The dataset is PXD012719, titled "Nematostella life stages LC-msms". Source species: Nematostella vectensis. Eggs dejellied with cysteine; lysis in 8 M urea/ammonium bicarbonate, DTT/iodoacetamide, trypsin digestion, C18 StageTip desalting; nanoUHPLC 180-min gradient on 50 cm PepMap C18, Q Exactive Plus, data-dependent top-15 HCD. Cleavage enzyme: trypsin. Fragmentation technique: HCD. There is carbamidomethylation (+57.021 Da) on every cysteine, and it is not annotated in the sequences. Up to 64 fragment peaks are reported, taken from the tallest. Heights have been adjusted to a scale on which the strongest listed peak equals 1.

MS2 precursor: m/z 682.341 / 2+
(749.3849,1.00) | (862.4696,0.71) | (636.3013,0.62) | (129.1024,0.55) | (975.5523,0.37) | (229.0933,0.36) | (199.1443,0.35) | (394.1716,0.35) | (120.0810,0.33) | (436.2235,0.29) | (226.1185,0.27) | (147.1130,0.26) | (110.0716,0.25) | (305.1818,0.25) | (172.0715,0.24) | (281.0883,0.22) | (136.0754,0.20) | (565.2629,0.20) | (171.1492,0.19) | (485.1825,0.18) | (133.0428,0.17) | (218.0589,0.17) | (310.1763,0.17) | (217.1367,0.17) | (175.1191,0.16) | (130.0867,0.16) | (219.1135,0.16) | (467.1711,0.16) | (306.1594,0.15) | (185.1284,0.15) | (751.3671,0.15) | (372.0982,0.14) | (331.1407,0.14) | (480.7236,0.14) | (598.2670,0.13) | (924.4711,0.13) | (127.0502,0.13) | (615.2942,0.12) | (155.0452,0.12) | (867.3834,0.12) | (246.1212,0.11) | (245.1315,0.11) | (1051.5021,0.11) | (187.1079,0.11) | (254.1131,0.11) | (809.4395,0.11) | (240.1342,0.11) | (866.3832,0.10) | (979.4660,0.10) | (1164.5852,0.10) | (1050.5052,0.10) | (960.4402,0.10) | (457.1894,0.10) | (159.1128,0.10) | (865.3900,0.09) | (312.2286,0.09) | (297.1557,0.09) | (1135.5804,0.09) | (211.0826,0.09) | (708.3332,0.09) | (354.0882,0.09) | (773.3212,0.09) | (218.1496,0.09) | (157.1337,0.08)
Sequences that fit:
- GNGCLIIAEMSAK 0.99
Chemical formula: C56H98N16O19S2; Calculated monoisotopic mass: 1362.6636 Da; Explained intensity: 54%; Bond coverage: 11 of 12; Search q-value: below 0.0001; Protein's organism: Nematostella vectensis
Assigned peaks: 129.1024 = y1-H2O; 130.0867 = y1-NH3; 133.0428 = Imm-C(cam); 147.1130 = y1; 155.0452 = b2-NH3; 157.1337 = internal IA-CO; 172.0715 = b2; 185.1284 = internal IA; 211.0826 = b3-H2O; 218.0589 = internal GC; 218.1496 = y2; 229.0933 = b3; 305.1818 = y3; 331.1407 = internal GCL; 372.0982 = b4-NH3; 436.2235 = y4; 485.1825 = b5-NH3; 565.2629 = y5; 598.2670 = b6-NH3; 615.2942 = b6; 636.3013 = y6; 749.3849 = y7; 862.4696 = y8; 975.5523 = y9; 1135.5804 = y10